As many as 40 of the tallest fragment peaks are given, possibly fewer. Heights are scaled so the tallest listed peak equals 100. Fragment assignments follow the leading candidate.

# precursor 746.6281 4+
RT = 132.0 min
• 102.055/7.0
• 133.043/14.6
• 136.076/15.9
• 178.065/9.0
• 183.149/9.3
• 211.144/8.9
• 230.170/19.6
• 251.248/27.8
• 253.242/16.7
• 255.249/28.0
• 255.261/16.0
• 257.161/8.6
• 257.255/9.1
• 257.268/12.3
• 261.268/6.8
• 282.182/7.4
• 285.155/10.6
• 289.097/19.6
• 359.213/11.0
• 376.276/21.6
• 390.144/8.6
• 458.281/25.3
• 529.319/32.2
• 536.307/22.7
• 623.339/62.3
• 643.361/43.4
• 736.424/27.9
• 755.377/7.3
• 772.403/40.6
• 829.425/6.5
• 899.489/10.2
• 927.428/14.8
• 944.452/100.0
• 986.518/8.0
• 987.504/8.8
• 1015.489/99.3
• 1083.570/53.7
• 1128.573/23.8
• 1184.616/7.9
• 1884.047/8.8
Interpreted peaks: y1 +K[TMT6plex] (376.276); y2 +C[Carbamidomethyl] (536.307); y3 +S (623.339); y4 +L (736.424); y5 +Y (899.489); y6 +S (986.518); y7 +P (1083.570); y8 +T (1184.616); b1 +[TMT6plex]-E (359.213); b2 +V (458.281); b3 +A (529.319); b4 +N (643.361); b5 +E (772.403); b6 +G (829.425); b7 +D (944.452); b8 +A (1015.489); b9 +L (1128.573); b5-NH3 (755.377); b7-NH3 (927.428); int VAN (285.155); int C[Carbamidomethyl]Q (289.097); int C[Carbamidomethyl]QT (390.144); E immonium (102.055); C(cam) immonium (133.043); Y immonium (136.076); intact tag (230.170)
Peptide candidates:
#1 [TMT6plex]-EVANEGDALVAGGVC[Carbamidomethyl]QTPSYLSC[Carbamidomethyl]K[TMT6plex] - 99%
Precursor error: +0.0 ppm
Share of listed intensity explained: 80%
Backbone bonds with an ion: 17 of 23
Precursor neutral mass: 2982.483 Da

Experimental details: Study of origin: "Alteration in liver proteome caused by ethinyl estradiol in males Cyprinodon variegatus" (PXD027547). Sample source (organism): Cyprinodon variegatus. Recorded for this sample: run type: fraction series; material: liver; sex: male; TMT mix: 5 ethinyl estradiol 100 ng/L pools and 5 solvent control (DMSO) pools; time: 7 days exposure. Proteolysis was carried out with trypsin. The instrument in this experiment was LTQ Orbitrap Elite.